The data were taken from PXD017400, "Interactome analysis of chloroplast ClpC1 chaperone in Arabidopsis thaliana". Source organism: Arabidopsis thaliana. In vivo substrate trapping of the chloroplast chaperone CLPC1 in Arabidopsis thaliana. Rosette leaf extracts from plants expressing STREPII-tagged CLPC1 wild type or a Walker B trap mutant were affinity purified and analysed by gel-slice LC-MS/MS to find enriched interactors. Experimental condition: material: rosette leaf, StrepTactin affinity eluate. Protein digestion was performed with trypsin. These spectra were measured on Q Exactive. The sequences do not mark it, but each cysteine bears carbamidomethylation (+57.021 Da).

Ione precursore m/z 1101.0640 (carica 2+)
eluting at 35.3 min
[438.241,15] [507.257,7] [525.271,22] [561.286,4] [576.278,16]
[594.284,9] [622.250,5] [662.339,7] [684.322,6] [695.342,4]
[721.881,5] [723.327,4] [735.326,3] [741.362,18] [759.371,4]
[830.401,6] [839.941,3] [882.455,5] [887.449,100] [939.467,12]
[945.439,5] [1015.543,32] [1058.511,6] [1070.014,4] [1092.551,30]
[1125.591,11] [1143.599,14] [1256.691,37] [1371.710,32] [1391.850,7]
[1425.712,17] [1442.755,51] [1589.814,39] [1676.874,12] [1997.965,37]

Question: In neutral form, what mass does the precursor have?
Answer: 2200.113 Da, obtained as 2 × (m/z − 1.00728).

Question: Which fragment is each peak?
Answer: b4 = 438.241; b5-H2O = 507.257; b5 = 525.271; y5 = 561.286; b6-H2O = 594.284; y6 = 662.339; internal PQTELD = 684.322; y13^2+ = 721.881; b7-H2O = 741.362; b7 = 759.371; b8 = 830.401; y16^2+ = 882.455; y8 = 887.449; y17^2+ = 939.467; b9 = 945.439; y9 = 1015.543; b10 = 1058.511; precursor-NH3^2+ = 1092.551; y10-H2O = 1125.591; y10 = 1143.599; y11 = 1256.691; y12 = 1371.710; y13-NH3 = 1425.712; y13 = 1442.755; y14 = 1589.814; y15 = 1676.874; b18 = 1997.965

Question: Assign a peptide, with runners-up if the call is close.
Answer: (pyro)-QLVNSSFADLQKPQTELDGK (confidence 0.99)

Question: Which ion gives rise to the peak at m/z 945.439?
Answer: For m/z 945.439, the assignment is b9: the first 9 residues (QLVNSSFAD), charge 1+.